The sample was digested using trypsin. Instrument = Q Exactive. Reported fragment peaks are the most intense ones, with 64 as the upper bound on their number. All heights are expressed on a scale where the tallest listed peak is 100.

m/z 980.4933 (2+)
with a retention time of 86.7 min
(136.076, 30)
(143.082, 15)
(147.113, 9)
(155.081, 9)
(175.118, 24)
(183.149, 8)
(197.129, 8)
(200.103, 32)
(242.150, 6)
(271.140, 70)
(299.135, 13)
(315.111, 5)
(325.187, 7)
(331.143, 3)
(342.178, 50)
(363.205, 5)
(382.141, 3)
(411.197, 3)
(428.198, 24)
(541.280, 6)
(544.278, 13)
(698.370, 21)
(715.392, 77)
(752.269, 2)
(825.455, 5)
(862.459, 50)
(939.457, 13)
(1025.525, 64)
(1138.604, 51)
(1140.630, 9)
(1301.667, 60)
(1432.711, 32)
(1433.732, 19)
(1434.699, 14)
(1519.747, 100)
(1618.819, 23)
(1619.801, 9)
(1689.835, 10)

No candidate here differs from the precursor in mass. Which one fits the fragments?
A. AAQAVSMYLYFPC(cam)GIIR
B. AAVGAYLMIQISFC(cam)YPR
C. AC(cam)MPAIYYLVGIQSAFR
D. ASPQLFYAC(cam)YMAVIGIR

A, AAQAVSMYLYFPC(cam)GIIR. Matching b and y ions: 13 for A, 3 for B, 2 for C and 1 for D.

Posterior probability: 99%
Labelled peaks: 1519.75 (y12), 715.39 (y6), 271.14 (b3), 1025.53 (y8), 1301.67 (y10), 1138.60 (y9), 862.46 (y7), 342.18 (b4), 1432.71 (y11), 200.10 (internal AQ), 136.08 (Imm-Y), 175.12 (y1), 428.20 (internal PC(cam)GI), 1618.82 (y13), 698.37 (y6-NH3), 143.08 (b2), 1689.84 (y14), 541.28 (internal PC(cam)GII), 315.11 (internal PC(cam)G), 331.14 (internal C(cam)GI), 382.14 (internal SMY)